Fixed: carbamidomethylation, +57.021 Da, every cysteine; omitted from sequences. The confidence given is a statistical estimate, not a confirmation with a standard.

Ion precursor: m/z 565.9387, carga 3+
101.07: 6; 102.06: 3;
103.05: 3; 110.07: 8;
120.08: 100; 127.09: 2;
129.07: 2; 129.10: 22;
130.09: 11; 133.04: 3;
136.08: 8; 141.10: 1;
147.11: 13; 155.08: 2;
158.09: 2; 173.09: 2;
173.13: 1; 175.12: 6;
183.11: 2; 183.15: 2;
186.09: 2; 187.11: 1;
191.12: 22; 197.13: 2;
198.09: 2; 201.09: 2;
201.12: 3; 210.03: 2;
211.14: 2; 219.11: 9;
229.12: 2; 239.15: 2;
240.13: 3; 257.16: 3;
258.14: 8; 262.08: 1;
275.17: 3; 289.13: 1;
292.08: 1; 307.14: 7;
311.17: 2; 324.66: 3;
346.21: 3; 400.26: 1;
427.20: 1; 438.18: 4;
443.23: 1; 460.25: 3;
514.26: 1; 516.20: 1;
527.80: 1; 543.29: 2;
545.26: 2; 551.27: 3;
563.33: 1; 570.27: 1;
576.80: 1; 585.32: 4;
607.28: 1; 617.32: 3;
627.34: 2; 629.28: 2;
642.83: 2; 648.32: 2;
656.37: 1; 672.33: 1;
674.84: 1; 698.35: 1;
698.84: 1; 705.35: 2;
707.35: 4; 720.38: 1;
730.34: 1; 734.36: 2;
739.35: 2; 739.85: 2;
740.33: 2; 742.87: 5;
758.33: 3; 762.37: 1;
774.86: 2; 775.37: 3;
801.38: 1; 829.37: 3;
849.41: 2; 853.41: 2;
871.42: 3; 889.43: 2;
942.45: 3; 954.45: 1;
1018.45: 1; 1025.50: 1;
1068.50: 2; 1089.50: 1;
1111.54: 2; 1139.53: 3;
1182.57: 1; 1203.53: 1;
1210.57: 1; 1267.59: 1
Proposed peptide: FAEDDRIELM[Oxidation]NAQK
Confidence: 99%
Precursor error: +0.5 ppm; Organism: Homo sapiens; Residues the ladder does not order: D5-I7
Assignments:
immonium Q: 101.07
immonium E: 102.06
immonium F: 120.08
y1-H2O: 129.10
y1-NH3: 130.09
y1: 147.11
internal NA-CO: 158.09
internal AE-CO: 173.09
internal NA: 186.09
a2: 191.12
internal AE: 201.09
b2: 219.11
y2-H2O: 257.16
y2-NH3: 258.14
internal M[Oxidation]N: 262.08
y2: 275.17
y3: 346.21
y4-NH3: 443.23
y4: 460.25
internal DRIE: 514.26
internal EDDR: 516.20
y5-CH4SO: 543.29
b9++: 545.26
y10-CH4SO++: 585.32
y5: 607.28
y10++: 617.32
y11-CH4SO++: 642.83
y6-CH4SO: 656.37
y11++: 674.84
y12-CH4SO++: 707.35
y6: 720.38
y12-H2O++: 730.34
y12++: 739.35
y12++ isotope: 739.85
y13-CH4SO++: 742.87
y13++: 774.86
y13++ isotope: 775.37
y7: 849.41

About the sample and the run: This sample is of Homo sapiens origin. Recorded for this sample: material: ejaculated spermatozoa. Proteins were proteolysed with trypsin. Spectra were acquired by HCD fragmentation.